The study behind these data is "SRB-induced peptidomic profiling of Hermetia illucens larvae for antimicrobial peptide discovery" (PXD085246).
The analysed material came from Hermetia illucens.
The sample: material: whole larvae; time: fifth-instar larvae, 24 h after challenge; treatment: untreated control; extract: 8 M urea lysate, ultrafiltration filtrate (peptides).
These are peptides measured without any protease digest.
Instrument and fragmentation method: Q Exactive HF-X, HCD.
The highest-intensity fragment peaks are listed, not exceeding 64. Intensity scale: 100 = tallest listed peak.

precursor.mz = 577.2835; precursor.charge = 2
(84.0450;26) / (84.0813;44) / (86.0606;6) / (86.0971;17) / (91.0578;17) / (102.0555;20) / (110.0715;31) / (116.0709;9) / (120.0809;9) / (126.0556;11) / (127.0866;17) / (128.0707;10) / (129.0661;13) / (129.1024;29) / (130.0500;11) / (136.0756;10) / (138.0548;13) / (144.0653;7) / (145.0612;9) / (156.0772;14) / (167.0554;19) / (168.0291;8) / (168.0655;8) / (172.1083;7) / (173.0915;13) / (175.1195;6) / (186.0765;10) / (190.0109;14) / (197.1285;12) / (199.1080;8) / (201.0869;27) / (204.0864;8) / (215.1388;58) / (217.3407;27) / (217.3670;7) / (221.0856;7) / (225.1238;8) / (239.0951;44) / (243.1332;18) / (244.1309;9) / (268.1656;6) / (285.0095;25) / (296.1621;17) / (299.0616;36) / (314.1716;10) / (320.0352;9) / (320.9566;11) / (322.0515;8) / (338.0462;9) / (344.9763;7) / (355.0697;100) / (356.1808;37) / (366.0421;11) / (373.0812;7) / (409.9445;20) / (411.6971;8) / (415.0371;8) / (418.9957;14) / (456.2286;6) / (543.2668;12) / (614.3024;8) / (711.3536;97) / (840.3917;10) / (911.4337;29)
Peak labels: 175.12 is y1, 456.23 is y4, 543.27 is y5, 614.30 is y6, 711.35 is y7, 356.18 is y7 2+, 840.39 is y8, 911.43 is y9, 243.13 is b2, 314.17 is b3, 411.70 is y8-H2O 2+, 225.12 is b2-H2O, 296.16 is b3-H2O, 102.06 is a1, 215.14 is a2, 84.05 is imm. E-H2O, 86.10 is imm. L/I, 110.07 is imm. H
Candidates, best first: {"EIAEPASSHGR": "99%"}
Modifications: none
Chemical formula: C47H76N16O18
Error: +0.1 ppm
Intensity explained: 36%
Bond coverage: 7 of 10
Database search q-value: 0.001
Source protein: Diptericin 1 (A0AB39A6L3)
Species: Hermetia illucens
Observed mass: 1152.552 Da
Order not shown by the fragments: E1-I2, S8-G10